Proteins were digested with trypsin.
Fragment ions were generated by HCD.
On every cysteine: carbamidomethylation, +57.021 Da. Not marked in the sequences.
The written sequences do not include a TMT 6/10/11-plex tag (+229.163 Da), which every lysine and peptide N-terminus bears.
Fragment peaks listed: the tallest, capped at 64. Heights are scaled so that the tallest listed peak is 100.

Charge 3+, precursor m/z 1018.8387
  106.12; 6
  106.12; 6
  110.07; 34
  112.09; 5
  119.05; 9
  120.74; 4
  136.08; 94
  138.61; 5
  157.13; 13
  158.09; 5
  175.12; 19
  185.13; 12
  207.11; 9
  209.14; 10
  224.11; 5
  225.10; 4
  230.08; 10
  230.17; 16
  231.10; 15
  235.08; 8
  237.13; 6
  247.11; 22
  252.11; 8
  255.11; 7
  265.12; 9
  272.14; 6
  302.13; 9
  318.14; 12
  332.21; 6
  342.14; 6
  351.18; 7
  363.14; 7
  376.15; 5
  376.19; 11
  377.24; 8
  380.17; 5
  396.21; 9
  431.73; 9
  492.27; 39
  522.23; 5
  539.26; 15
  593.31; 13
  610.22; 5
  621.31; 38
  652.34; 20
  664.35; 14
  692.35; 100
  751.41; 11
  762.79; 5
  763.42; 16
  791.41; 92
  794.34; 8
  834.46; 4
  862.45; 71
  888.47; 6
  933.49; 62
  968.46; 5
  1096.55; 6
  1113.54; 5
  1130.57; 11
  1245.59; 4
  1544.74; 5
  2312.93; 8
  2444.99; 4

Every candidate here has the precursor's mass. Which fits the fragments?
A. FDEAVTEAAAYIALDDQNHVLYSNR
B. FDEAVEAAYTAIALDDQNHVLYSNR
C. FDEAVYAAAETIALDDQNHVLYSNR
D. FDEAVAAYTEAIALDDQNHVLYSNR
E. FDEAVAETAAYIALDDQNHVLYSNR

It's D: FDEAVAAYTEAIALDDQNHVLYSNR.

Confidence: 99%
Labelled peaks:
ion	m/z
b4	692.35
immonium Y	136.08
b5	791.41
b6	862.45
b7	933.49
b2	492.27
b3	621.31
immonium H	110.07
internal YT-H2O	247.11
y5	652.34
y1	175.12
a5	763.42
tag ion	230.17
y4	539.26
internal TE	231.10
a4	664.35
internal AI-CO	157.13
a3	593.31
internal AI	185.13
y9	1130.57
y6	751.41
y3	376.19
internal HV-CO	209.14
internal TEA	302.13
internal YT	265.12
internal NH	252.11
b1	377.24
internal NHV	351.18
b8	1096.55
internal HV	237.13
y2-NH3	272.14
y7	888.47
y4-NH3	522.23
y1-NH3	158.09
y9-NH3	1113.54
immonium R-NH3	112.09
y13	1544.74
internal NH-CO	224.11
internal QNH	380.17
y10	1245.59
a6	834.46